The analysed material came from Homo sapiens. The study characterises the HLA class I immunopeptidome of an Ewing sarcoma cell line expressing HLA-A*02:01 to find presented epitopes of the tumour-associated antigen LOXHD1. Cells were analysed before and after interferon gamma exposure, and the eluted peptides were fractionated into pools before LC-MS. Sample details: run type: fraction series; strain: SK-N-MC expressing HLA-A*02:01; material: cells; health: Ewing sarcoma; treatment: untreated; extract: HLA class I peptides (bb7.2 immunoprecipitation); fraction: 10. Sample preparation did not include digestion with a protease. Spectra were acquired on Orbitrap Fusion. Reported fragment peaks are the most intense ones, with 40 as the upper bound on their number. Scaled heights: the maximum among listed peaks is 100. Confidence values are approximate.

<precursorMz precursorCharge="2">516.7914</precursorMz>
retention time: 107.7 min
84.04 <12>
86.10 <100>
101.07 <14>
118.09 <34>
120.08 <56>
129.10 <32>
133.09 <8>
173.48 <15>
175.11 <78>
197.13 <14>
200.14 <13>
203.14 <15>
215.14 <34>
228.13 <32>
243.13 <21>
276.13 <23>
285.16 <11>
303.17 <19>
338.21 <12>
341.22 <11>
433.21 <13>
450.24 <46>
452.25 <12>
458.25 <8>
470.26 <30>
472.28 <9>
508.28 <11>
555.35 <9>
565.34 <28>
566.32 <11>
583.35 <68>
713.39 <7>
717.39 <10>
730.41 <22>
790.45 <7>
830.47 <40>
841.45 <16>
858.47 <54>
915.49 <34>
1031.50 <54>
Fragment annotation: 118.09 y1+, 175.11 y2+, 303.17 y3+, 450.24 y4+, 790.45 y7+, 243.13 b2+, 470.26 b4+, 583.35 b5+, 730.41 b6+, 858.47 b7+, 915.49 b8+, 285.16 y3-H2O+, 433.21 y4-NH3+, 338.21 b3-H2O+, 452.25 b4-H2O+, 565.34 b5-H2O+, 566.32 b5-NH3+, 713.39 b6-NH3+, 841.45 b7-NH3+, 215.14 a2+, 555.35 a5+, 200.14 int. LN-CO, 228.13 int. LN, 276.13 int. FQ, 341.22 int. ILN, 84.04 immonium E-H2O, 86.10 immonium L/I, 101.07 immonium Q, 120.08 immonium F
Possible peptides:
#1 EILNIFQGV	99%
Modified residues: none
Monoisotopic mass: 1031.5651 Da
Matched intensity: 79%
From protein: Integrator complex subunit 2 (INTS2, Q9H0H0)
Taxon: Homo sapiens
Neutral mass: 1031.568 Da
Order not shown by the fragments: E1-I2, L3-N4